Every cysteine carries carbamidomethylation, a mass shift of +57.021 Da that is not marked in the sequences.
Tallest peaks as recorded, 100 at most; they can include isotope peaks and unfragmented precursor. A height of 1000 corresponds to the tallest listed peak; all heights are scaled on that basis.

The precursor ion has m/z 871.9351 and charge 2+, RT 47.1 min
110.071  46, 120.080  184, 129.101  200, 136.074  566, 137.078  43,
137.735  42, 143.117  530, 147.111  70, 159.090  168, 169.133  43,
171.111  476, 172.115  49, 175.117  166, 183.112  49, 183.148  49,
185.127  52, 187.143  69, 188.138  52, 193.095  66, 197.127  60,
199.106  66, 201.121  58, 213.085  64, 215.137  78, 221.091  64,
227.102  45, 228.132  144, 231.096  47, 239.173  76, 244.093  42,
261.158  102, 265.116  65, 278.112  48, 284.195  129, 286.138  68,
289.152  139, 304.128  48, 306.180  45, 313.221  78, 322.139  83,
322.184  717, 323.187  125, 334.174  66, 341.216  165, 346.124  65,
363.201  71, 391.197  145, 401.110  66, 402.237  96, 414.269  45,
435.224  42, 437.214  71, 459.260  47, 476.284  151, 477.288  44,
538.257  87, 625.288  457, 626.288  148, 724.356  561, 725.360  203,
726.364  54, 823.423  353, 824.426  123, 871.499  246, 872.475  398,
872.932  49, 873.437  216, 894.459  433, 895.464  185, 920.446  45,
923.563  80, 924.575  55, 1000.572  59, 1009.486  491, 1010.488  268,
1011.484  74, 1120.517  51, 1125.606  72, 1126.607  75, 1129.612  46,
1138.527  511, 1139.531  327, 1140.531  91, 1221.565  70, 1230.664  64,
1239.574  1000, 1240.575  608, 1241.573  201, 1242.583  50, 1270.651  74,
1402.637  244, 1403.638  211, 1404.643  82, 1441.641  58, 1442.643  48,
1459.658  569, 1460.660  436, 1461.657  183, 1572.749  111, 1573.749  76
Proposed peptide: GILGYTEDAVVSSDFLG [strong]
Modifications: none | Molecular formula: C78H119N17O28 | Calculated monoisotopic mass: 1741.8410 Da | Cleavages seen: 11 of 16 | Termini: one end was not made by the enzyme | Residues the ladder does not order: G1-I2, S13-G17
Ions assigned:
538.257,y5
625.288,y6 +S
724.356,y7 +V
823.423,y8 +V
894.459,y9 +A
1009.486,y10 +D
1138.527,y11 +E
1239.574,y12 +T
1402.637,y13 +Y
1459.658,y14 +G
1572.749,y15 +L
171.111,b2 +GI
284.195,b3 +L
341.216,b4 +G
920.446,b9
1120.517,y11-H2O
1221.565,y12-H2O
1441.641,y14-H2O
143.117,a2
313.221,a4
221.091,int. GY
231.096,int. TE
304.128,int. GYT-H2O
322.139,int. GYT
334.174,int. LGY
346.124,int. TED
435.224,int. LGYT
120.080,Imm-F
136.074,Imm-Y
137.078,Imm-Y M+1
172.115,b2 M+1
626.288,y6 M+1
725.360,y7 M+1
726.364,y7 M+2
824.426,y8 M+1
895.464,y9 M+1
1010.488,y10 M+1
1011.484,y10 M+2
1139.531,y11 M+1
1140.531,y11 M+2
1240.575,y12 M+1
1241.573,y12 M+2
1242.583,y12 M+3
1403.638,y13 M+1
1404.643,y13 M+2
1442.643,y14-H2O M+1
1460.660,y14 M+1
1461.657,y14 M+2
1573.749,y15 M+1

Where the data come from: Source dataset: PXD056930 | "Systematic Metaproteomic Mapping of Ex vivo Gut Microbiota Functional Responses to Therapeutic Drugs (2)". The sample: organism: human gut metagenome; material: feces (ex vivo cultured gut microbiota). Proteolysis: trypsin. The measurements used Orbitrap Exploris 480 as the mass spectrometer and HCD for fragmentation.